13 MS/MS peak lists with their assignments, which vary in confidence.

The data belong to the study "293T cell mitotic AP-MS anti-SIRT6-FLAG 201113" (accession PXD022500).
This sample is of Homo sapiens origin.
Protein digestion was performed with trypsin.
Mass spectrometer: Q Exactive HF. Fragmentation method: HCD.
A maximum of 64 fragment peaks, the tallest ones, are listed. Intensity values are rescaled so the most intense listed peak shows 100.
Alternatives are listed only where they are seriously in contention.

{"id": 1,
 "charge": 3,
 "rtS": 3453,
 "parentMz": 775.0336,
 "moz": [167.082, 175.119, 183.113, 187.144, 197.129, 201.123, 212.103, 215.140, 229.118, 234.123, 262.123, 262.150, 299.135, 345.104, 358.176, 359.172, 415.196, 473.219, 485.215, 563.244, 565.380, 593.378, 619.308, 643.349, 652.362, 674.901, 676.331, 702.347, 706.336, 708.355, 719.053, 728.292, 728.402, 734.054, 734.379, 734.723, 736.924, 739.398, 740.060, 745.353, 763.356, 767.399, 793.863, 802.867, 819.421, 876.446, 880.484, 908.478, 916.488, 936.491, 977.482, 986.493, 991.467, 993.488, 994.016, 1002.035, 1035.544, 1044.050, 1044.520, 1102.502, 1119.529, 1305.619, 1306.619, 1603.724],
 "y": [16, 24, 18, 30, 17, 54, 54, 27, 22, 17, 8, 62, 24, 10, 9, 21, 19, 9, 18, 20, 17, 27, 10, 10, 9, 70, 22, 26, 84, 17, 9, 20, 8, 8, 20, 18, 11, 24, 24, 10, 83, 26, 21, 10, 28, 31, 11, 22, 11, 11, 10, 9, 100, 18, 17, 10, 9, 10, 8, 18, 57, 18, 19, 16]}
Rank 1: EVFGSSLPSNWQDISLE[Carbamidomethyl]DSR (40%) / EVFGSSLPSNWQDISLED[Carbamidomethyl]SR (35%)
What each peak is (best match): y1+ 175.119; a2+ 201.123; b2+ 229.118; y2+ 262.150; int PSN 299.135; b3-H2O+ 358.176; y3-H2O+ 359.172; b4-H2O+ 415.196; int PSNW 485.215; y4+ 563.244; y5+ 676.331; b7-H2O+ 702.347; y6-H2O+ 745.353; y6+ 763.356; y13-NH3++ 793.863; y7+ 876.446; y8+ 991.467; y9-NH3+ 1102.502; y9+ 1119.529; y10+ 1305.619; y10+ 13C 1306.619; y13+ 1603.724

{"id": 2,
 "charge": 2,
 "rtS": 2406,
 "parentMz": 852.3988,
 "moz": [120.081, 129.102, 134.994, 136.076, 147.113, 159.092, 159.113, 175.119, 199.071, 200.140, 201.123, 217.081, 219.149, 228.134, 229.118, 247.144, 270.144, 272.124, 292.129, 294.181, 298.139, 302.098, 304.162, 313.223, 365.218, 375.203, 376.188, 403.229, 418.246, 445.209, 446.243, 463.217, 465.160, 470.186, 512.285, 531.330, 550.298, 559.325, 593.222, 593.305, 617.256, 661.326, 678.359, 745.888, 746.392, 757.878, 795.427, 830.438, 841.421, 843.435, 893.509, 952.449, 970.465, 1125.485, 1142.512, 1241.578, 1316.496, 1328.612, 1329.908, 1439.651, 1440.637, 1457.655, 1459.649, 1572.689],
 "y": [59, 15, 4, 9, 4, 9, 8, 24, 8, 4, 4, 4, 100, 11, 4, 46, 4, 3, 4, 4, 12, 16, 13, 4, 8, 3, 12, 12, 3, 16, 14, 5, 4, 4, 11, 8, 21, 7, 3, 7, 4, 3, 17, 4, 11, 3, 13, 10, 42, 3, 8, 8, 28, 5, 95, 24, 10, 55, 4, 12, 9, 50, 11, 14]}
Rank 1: FVESVD[Carbamidomethyl]EYQFVER (75%)
What each peak is: imm F 120.081; imm Y 136.076; y1+ 175.119; int ES-H2O 199.071; int VE-CO 201.123; int ES 217.081; a2+ 219.149; int VE 229.118; b2+ 247.144; int VD[Carbamidomethyl] 272.124; int YQ 292.129; int D[Carbamidomethyl]E 302.098; y2+ 304.162; int QFV 375.203; b3+ 376.188; y3+ 403.229; b4-H2O+ 445.209; b4+ 463.217; int D[Carbamidomethyl]EY 465.160; y4+ 550.298; int D[Carbamidomethyl]EYQ 593.222; y5-NH3+ 661.326; y5+ 678.359; y6+ 841.421; y7-H2O+ 952.449; y7+ 970.465; y8-NH3+ 1125.485; y8+ 1142.512; y9+ 1241.578; y10+ 1328.612; y11-H2O+ 1439.651; y11-NH3+ 1440.637; y11+ 1457.655

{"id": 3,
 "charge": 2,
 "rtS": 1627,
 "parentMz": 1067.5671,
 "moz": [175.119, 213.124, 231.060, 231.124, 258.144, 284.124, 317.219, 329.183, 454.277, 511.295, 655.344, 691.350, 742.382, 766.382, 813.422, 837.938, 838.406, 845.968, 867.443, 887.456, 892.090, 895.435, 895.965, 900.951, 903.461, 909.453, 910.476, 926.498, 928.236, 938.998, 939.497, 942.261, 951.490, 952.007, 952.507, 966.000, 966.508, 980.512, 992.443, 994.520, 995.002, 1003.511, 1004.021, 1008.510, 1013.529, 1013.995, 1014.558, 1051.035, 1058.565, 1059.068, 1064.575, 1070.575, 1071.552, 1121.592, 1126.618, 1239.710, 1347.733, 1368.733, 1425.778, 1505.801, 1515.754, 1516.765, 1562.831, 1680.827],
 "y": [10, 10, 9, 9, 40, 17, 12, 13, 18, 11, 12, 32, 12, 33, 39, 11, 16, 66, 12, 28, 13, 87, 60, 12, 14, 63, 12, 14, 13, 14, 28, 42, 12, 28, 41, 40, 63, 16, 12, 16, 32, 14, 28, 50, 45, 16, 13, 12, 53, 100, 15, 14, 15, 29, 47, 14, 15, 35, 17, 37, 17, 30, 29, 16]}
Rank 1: SAVADK[Carbamidomethyl]HELLSLASSNHLGK (35%) / SAVADKH[Carbamidomethyl]ELLSLASSNHLGK (25%) / SAVADKHE[Carbamidomethyl]LLSLASSNHLGK (10%) / SAVAD[Carbamidomethyl]KHELLSLASSNHLGK (5%)
What each peak is (best match): b3+ 258.144; y3+ 317.219; b4+ 329.183; y4+ 454.277; y6+ 655.344; y7+ 742.382; b7+ 766.382; y8+ 813.422; y15++ 845.968; b8+ 895.435; b17-NH3++ 900.951; y16++ 903.461; b17++ 909.453; y9+ 926.498; y17++ 938.998; y17++ 13C 939.497; b18++ 966.000; b18++ 13C 966.508; a9+ 980.512; b19++ 994.520; b9+ 1008.510; y10+ 1013.529; precursor-H2O++ 1058.565; precursor-NH3++ 1059.068; b10+ 1121.592; y11+ 1126.618; y12+ 1239.710; y13+ 1368.733; y14+ 1505.801; b16+ 1680.827

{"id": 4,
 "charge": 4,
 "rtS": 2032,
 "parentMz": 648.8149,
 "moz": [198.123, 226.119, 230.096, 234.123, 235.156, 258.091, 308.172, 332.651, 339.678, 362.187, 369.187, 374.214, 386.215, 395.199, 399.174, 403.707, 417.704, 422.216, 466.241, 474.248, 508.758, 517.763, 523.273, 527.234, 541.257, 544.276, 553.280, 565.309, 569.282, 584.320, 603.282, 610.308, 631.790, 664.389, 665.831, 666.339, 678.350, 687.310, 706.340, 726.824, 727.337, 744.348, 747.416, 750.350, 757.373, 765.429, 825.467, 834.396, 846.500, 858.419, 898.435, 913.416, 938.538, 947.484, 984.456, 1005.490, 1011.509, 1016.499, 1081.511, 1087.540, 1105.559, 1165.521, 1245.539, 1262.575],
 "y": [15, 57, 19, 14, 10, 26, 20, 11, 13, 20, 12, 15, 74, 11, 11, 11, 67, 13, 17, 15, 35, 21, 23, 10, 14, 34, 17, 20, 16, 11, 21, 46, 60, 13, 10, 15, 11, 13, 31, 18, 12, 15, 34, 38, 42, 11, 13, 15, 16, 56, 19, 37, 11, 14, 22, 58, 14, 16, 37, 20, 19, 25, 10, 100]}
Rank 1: [Carbamidomethyl]-LHNFHQLSAPQPC[Carbamidomethyl]FTFSHPNR (45%) / LH[Carbamidomethyl]NFHQLSAPQPC[Carbamidomethyl]FTFSHPNR (30%)
What each peak is (best match): int PQ-CO 198.123; int PQ 226.119; int PC[Carbamidomethyl]-CO 230.096; int PC[Carbamidomethyl] 258.091; b2+ 308.172; b9+++ 369.187; y3+ 386.215; b6++ 417.704; b3+ 422.216; int HQLS 466.241; b7++ 474.248; b8-H2O++ 508.758; b8++ 517.763; y4+ 523.273; int NFHQ 527.234; b9-H2O++ 544.276; b9++ 553.280; b4+ 569.282; y5+ 610.308; y10++ 631.790; b11++ 665.831; a5+ 678.350; y11-NH3++ 687.310; b5+ 706.340; y12++ 744.348; y6+ 757.373; b6+ 834.396; y7+ 858.419; b7+ 947.484; y8+ 1005.490; b8-H2O+ 1016.499; b9-H2O+ 1087.540; b9+ 1105.559; y9+ 1165.521; y10-NH3+ 1245.539; y10+ 1262.575

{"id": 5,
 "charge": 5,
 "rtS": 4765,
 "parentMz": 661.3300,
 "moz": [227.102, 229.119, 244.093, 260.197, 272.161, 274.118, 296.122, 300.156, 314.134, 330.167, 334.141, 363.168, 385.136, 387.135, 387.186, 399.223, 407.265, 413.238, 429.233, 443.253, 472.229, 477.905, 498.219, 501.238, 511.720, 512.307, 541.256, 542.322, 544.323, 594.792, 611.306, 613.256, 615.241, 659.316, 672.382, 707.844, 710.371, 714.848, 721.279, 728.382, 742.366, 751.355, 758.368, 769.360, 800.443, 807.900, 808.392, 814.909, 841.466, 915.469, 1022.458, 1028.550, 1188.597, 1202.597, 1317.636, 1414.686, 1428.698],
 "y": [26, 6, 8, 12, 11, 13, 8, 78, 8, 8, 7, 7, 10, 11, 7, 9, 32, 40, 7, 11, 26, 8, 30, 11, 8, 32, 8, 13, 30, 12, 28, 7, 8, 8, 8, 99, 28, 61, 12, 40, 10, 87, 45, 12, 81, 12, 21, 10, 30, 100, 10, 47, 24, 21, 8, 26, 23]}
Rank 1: ADIIVSELLGSFADNELSPEC[Propionamide]LDGAQHFLK (90%)
Mods: propionamide on C21
From protein: Protein arginine N-methyltransferase 5 (PRMT5, O14744)
Residues: 429-458
What each peak is: int PE 227.102; int DI 229.119; int NE 244.093; y2+ 260.197; a3+ 272.161; int SPE-H2O 296.122; b3+ 300.156; int SPE 314.134; int SEL 330.167; int FAD 334.141; int GSFA 363.168; y3+ 407.265; b4+ 413.238; int IVSE 429.233; int SELL 443.253; b5+ 512.307; y4+ 544.323; y5+ 672.382; b7-H2O+ 710.371; y12++ 714.848; b7+ 728.382; y13++ 758.368; y7+ 800.443; y14++ 814.909; b8+ 841.466; y8+ 915.469; y9+ 1028.550; y10+ 1202.597; y12+ 1428.698

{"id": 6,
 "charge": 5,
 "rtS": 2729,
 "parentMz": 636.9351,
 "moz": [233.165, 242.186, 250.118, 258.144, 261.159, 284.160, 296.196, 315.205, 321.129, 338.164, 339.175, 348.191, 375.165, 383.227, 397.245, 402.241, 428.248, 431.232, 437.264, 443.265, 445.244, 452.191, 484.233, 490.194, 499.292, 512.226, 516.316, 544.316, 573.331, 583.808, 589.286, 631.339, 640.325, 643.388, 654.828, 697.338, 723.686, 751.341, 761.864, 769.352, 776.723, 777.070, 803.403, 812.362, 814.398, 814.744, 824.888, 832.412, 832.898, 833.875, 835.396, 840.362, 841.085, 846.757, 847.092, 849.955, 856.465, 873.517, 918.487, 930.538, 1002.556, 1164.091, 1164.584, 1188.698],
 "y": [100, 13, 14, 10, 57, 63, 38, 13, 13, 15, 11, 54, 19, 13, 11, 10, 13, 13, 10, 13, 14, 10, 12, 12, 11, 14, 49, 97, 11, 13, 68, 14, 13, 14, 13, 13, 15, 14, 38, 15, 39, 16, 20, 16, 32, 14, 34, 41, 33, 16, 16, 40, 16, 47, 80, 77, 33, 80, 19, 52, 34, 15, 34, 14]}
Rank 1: FLSPVVPNYDNVHPNYH[Carbamidomethyl]KEPFLQQLK (40%) / FLSPVVPNYDNVHPNYHK[Carbamidomethyl]EPFLQQLK (30%)
What each peak is (best match): a2+ 233.165; y2-H2O+ 242.186; int KE 258.144; b2+ 261.159; int SPV 284.160; int PVV 296.196; y5++ 315.205; b3+ 348.191; int PNY 375.165; int SPVV 383.227; int LSPV 397.245; y7++ 437.264; b4+ 445.244; int PNYD 490.194; y4-NH3+ 499.292; int HPNY 512.226; y4+ 516.316; b5+ 544.316; b6+ 643.388; int PNYH[Carbamidomethyl]K 697.338; y19+++ 814.398; y20+++ 846.757; y20+++ 13C 847.092; y13++ 849.955; y7+ 873.517; y14++ 918.487; y8+ 1002.556; y18++ 1164.091; y18++ 13C 1164.584

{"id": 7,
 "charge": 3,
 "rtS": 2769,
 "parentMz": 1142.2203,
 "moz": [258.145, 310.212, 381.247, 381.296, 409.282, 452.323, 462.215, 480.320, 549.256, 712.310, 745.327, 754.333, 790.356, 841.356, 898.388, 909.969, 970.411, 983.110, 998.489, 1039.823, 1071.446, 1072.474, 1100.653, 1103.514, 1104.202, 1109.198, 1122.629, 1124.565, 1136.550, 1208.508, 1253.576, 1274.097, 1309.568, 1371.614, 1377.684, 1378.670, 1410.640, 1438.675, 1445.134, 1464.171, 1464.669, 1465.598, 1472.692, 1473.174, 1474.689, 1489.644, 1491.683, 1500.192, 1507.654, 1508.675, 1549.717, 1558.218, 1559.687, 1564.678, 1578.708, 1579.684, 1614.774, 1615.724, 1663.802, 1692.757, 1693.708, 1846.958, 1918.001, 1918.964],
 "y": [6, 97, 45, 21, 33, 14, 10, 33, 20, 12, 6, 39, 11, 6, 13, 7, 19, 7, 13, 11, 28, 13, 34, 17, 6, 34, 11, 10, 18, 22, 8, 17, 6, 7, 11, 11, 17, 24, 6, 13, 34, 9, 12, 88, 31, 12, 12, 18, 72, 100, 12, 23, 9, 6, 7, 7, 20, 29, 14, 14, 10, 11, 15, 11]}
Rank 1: VPLVAPE[Carbamidomethyl]DLRDDIIENAPTTHTEEYSGEEK (35%) / VPLVAPED[Carbamidomethyl]LRDDIIENAPTTHTEEYSGEEK (35%)
What each peak is (best match): y2-H2O+ 258.145; b3+ 310.212; b4+ 409.282; a5+ 452.323; y4+ 462.215; b5+ 480.320; y5+ 549.256; y6+ 712.310; y13-H2O++ 745.327; y13++ 754.333; y7+ 841.356; y8+ 970.411; y9+ 1071.446; y29+++ 1109.198; precursor-NH3+++ 1136.550; y10+ 1208.508; y22++ 1274.097; y11+ 1309.568; b12+ 1377.684; b25++ 1438.675; y25-H2O++ 1464.171; y25-NH3++ 1464.669; y25++ 1473.174; y13-H2O+ 1489.644; y26-NH3++ 1500.192; y13+ 1507.654; y26++ 1508.675; y27-NH3++ 1549.717; y27++ 1558.218; y14+ 1578.708; y28++ 1614.774; y15+ 1692.757; b16+ 1846.958; b17+ 1918.001

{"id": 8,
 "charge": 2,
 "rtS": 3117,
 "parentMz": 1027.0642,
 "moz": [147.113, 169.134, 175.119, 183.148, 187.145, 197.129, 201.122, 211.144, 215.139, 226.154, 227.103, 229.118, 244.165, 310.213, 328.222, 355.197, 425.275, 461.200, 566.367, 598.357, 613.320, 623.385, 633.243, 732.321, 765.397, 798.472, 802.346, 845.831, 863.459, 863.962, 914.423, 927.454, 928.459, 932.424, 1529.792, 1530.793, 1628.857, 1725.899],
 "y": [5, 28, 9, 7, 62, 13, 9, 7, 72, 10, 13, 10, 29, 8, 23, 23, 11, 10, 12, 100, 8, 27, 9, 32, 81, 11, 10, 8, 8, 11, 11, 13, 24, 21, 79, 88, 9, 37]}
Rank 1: TLLPVPSFED[Carbamidomethyl]VSIPEKPK (20%) / TLLPVPSFE[Carbamidomethyl]DVSIPEKPK (20%)
What each peak is (best match): y1+ 147.113; int LP-CO 183.148; a2+ 187.145; b2-H2O+ 197.129; int SI 201.122; int LP 211.144; b2+ 215.139; y2-H2O+ 226.154; int PE 227.103; y2+ 244.165; b3-H2O+ 310.213; b3+ 328.222; int PEK 355.197; b4+ 425.275; y5+ 598.357; int PSFED[Carbamidomethyl]V 732.321; y13++ 765.397; y7+ 798.472; y15++ 863.459; y15++ 13C 863.962; y13+ 1529.792; y13+ 13C 1530.793; y14+ 1628.857; y15+ 1725.899

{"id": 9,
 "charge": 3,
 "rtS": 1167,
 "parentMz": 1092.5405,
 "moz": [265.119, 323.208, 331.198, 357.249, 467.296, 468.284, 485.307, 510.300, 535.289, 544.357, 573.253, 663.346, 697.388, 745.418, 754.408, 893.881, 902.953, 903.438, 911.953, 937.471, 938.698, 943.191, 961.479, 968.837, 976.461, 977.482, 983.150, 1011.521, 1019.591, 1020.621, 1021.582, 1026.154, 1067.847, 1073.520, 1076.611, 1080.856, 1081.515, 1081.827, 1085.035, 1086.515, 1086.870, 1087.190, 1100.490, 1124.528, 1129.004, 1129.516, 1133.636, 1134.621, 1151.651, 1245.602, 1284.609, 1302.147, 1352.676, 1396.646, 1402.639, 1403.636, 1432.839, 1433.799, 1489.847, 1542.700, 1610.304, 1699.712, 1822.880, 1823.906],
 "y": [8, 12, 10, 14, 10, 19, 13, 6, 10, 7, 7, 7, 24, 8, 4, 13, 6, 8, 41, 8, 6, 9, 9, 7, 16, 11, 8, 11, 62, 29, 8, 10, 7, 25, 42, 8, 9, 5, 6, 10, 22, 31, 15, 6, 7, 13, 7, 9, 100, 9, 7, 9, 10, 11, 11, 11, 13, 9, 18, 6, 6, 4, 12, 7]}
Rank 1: SLENETLNKEEDC[Carbamidomethyl]HSPTSK[Carbamidomethyl]PPKPDQPLK (30%) / SLENETLNKEEDC[Carbamidomethyl]HSPTSKPPK[Carbamidomethyl]PDQPLK (5%)
What each peak is (best match): int PPK 323.208; y3+ 357.249; y4-H2O+ 467.296; y4-NH3+ 468.284; y4+ 485.307; y9++ 510.300; int PPKPD 535.289; b5+ 573.253; int PPKPDQ 663.346; y6+ 697.388; y13++ 745.418; b15++ 893.881; y16++ 937.471; b9-H2O+ 1011.521; y9+ 1019.591; precursor-H2O+++ 1086.515; precursor-NH3+++ 1086.870; b19++ 1129.004; b19++ 13C 1129.516; b12+ 1402.639; b12+ 13C 1403.636; y13+ 1489.847; b14+ 1699.712

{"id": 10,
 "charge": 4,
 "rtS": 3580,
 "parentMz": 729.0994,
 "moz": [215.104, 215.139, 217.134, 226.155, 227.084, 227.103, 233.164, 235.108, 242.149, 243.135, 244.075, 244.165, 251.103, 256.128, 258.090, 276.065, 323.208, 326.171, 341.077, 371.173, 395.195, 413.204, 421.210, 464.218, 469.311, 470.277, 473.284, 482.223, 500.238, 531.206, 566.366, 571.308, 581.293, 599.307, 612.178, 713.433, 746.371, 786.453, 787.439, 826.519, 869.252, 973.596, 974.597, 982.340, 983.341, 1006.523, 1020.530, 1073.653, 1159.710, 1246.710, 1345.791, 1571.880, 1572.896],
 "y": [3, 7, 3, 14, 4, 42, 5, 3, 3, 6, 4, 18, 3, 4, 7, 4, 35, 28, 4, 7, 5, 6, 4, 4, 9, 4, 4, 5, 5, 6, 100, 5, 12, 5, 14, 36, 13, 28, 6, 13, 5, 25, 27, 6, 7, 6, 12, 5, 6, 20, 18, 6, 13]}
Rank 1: DC[Carbamidomethyl]GC[Trioxidation]KPC[Carbamidomethyl]IC[Carbamidomethyl]TVPEVSSVFIFPPKPK (85%)
Mods: carbamidomethylation on C2, trioxidation on C4, carbamidomethylation on C7 and carbamidomethylation on C9
What each peak is: y2-H2O+ 226.155; int PE 227.103; y2+ 244.165; int PC[Carbamidomethyl] 258.090; b2+ 276.065; int PPK 323.208; int VPE 326.171; int PC[Carbamidomethyl]I 371.173; int PEVS 413.204; int SSVF 421.210; y4+ 469.311; int FPPK 470.277; int PEVSS 500.238; int PC[Carbamidomethyl]IC[Carbamidomethyl] 531.206; y5+ 566.366; int PEVSSV 599.307; b5+ 612.178; y6+ 713.433; y14++ 786.453; y7+ 826.519; b7+ 869.252; y8+ 973.596; y8+ 13C 974.597; b8+ 982.340; b8+ 13C 983.341; y10+ 1159.710; y11+ 1246.710; y12+ 1345.791; y14+ 1571.880

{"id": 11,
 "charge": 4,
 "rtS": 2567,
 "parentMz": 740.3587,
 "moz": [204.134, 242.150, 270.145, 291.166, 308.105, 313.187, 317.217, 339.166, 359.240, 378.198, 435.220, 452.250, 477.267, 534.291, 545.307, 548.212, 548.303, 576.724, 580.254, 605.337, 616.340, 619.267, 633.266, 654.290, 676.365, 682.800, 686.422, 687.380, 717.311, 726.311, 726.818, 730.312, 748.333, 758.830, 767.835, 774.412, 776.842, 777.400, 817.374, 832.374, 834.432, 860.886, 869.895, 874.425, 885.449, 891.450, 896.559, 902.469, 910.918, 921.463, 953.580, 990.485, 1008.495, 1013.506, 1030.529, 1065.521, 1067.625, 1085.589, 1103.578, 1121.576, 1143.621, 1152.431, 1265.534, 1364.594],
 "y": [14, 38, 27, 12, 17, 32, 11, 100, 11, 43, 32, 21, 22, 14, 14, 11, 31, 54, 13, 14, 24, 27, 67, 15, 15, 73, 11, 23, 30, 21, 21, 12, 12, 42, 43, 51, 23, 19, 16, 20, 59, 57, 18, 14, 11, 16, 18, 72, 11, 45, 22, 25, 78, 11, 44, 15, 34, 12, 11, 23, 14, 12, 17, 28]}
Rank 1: FC[Carbamidomethyl]KYEH[Carbamidomethyl]DDIVSTVSVLSSGTQAVSGSK (25%) / FC[Carbamidomethyl]K[Carbamidomethyl]YEHDDIVSTVSVLSSGTQAVSGSK (20%) / FC[Carbamidomethyl]KYE[Carbamidomethyl]HDDIVSTVSVLSSGTQAVSGSK (10%) / FC[Carbamidomethyl]KYEHD[Carbamidomethyl]DIVSTVSVLSSGTQAVSGSK (10%)
What each peak is (best match): y3+ 291.166; b2+ 308.105; y4+ 378.198; y5+ 477.267; y6+ 548.303; b8++ 576.724; b9++ 633.266; y7+ 676.365; b10++ 682.800; b11-H2O++ 717.311; b11++ 726.311; b11++ 13C 726.818; b12-H2O++ 767.835; b12++ 776.842; b13-H2O++ 817.374; y9+ 834.432; b14-H2O++ 860.886; b14++ 869.895; b15-NH3++ 910.918; y10+ 921.463; y11-H2O+ 990.485; y11+ 1008.495; y12-H2O+ 1103.578; y12+ 1121.576; b8+ 1152.431; b9+ 1265.534; b10+ 1364.594

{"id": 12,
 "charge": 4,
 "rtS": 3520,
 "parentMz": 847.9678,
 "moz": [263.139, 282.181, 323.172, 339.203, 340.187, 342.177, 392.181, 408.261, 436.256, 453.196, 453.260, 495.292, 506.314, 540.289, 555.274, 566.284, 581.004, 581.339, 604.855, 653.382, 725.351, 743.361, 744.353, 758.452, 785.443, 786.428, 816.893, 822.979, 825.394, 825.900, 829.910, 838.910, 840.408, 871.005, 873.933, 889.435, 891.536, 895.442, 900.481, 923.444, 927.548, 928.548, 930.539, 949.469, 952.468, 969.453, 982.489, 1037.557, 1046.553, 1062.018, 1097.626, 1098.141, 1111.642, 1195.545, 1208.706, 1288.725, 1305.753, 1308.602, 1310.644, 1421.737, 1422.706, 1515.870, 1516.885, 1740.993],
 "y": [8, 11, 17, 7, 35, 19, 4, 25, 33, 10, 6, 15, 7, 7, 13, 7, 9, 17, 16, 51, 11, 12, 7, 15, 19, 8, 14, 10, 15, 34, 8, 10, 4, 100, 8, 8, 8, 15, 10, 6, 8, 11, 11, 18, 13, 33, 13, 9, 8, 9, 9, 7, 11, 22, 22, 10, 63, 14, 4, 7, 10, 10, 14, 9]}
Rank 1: no confident match

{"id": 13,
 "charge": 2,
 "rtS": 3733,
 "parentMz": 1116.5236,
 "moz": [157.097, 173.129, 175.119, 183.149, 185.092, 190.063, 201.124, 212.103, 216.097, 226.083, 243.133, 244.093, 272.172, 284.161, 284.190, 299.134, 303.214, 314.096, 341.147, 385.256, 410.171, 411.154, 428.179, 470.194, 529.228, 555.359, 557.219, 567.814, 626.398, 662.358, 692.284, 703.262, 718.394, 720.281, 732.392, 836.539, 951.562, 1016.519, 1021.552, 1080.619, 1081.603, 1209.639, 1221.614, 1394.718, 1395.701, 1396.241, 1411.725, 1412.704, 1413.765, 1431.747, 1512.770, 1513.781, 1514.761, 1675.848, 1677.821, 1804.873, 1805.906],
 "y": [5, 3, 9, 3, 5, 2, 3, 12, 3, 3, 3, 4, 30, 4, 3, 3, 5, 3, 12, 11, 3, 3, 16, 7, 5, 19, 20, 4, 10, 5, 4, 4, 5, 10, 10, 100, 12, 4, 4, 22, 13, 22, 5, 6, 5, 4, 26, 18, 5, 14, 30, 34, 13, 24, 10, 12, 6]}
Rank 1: SPNEEYTW[Oxidation]EEDPLAGIIPR (75%)
What each peak is: a2+ 157.097; y1+ 175.119; b2+ 185.092; int PN 212.103; int NE-CO 216.097; int NE-H2O 226.083; int NE 244.093; y2+ 272.172; b3+ 299.134; int PNE 341.147; y3+ 385.256; b4-H2O+ 410.171; b4-NH3+ 411.154; b4+ 428.179; a5+ 529.228; y5+ 555.359; b5+ 557.219; y6+ 626.398; a6+ 692.284; b6-NH3+ 703.262; b6+ 720.281; y8+ 836.539; y9+ 951.562; y10+ 1080.619; y11+ 1209.639; y12-NH3+ 1394.718; y12+ 1411.725; y13+ 1512.770; y13+ 13C 1513.781; y14+ 1675.848; y15+ 1804.873